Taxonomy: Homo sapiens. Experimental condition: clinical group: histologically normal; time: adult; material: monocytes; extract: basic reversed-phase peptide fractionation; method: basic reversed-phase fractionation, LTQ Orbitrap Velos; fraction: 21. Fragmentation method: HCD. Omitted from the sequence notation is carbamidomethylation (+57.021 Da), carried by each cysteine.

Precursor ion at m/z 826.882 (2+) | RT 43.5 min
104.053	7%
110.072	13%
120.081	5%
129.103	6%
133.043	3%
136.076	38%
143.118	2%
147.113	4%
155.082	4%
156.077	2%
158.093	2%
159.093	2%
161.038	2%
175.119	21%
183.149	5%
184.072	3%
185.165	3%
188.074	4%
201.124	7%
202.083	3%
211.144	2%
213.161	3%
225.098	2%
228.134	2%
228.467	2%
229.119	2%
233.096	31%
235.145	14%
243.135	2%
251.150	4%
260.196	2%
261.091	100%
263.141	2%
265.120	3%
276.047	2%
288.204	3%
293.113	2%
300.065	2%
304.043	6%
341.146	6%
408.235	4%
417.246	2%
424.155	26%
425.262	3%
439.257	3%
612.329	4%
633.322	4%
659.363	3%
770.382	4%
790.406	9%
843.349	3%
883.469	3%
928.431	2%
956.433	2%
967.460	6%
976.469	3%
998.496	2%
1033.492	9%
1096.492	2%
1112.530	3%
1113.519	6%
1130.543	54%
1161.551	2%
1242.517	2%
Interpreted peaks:
m/z 175.119: y1
m/z 288.204: y2
m/z 425.262: y3
m/z 659.363: y5
m/z 790.406: y6
m/z 976.469: y8
m/z 1033.492: y9
m/z 1130.543: y10
m/z 261.091: b2
m/z 424.155: b3
m/z 158.093: y1-NH3
m/z 408.235: y3-NH3
m/z 1112.530: y10-H2O
m/z 1113.519: y10-NH3
m/z 233.096: a2
m/z 155.082: int(PG)
m/z 225.098: int(SH)
m/z 235.145: int(YV-CO)
m/z 251.150: int(HL)
m/z 263.141: int(YV)
m/z 265.120: int(EY-CO)
m/z 293.113: int(EY)
m/z 341.146: int(PGGE)
m/z 104.053: imm M
m/z 110.072: imm H
m/z 120.081: imm F
m/z 136.076: imm Y
Possible peptides: {"MEYVPGGEMFSHLR": "99%"}
Modified residues: none
Formula: C73H109N19O21S2
Calculated monoisotopic mass: 1651.7487 Da
Intensity explained: 77%
Precursor neutral mass: 1651.749 Da
Stretches of unproven order: M1-E2, G7-E8, F10-S11